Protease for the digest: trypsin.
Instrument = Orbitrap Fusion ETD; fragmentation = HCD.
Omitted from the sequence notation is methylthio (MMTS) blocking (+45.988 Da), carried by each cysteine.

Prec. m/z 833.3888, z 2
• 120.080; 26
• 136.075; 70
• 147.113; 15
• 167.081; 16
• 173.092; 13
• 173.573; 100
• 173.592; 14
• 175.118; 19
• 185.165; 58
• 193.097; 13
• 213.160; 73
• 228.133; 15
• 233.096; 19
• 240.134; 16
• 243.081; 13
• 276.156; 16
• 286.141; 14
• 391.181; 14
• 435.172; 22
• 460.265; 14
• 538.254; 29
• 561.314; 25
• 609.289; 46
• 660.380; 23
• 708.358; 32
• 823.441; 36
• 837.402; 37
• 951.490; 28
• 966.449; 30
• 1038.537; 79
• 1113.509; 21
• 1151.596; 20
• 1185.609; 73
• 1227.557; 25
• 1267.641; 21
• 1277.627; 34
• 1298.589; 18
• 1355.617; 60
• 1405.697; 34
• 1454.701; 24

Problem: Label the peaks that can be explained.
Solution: y1 +R 175.118, y3 +WV 460.265, y4 +T 561.314, y5 +V 660.380, y6 +Y 823.441, y7 +Q 951.490, y8 +S 1038.537, y9 +F 1185.609, y11 +GY 1405.697, b2-H2O 243.081, a2 233.096, imm(F) 120.080, imm(Y) 136.075

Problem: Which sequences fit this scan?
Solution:
1. EMGYFSQYVTWVR: secure
Likely co-fragmented peptide: VLVGANFEEVAFDEK, 2+, precursor 833.92. Ions: y1 147.113, b2 213.160, y2 276.156, y3 391.181, y5 609.289, y6 708.358, y7 837.402, y9 1113.509, y10 1227.557, y11 1298.589